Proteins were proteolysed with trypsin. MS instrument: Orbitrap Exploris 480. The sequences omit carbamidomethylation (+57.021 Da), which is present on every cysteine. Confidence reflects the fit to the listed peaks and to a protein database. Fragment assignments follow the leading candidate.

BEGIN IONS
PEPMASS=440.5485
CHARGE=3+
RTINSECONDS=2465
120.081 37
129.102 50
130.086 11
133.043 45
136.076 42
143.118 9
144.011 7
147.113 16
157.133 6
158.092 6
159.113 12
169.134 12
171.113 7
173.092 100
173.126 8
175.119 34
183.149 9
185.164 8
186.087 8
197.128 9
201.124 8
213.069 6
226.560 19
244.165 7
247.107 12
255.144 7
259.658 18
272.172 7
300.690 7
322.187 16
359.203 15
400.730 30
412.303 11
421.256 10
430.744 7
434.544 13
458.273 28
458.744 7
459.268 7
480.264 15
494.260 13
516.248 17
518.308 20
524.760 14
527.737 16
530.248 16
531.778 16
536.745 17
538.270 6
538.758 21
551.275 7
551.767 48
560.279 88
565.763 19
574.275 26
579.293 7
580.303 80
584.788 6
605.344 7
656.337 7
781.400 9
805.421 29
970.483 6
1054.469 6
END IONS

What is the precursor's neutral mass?
1318.624 Da, found by subtracting 1.00728 from the m/z and multiplying the difference by 3.

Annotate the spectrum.
173.092 y2 +PG
400.730 y7^2+
531.778 y9^2+ +FD
580.303 y10^2+ +P
538.758 b8^2+
574.275 b9^2+ +A
530.248 b8-NH3^2+
565.763 b9-NH3^2+
133.043 a1
434.544 parent-H2O^3+
120.081 imm F

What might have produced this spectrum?
CPFDRRPFAPG
Confidence: secure
Not ruled out: -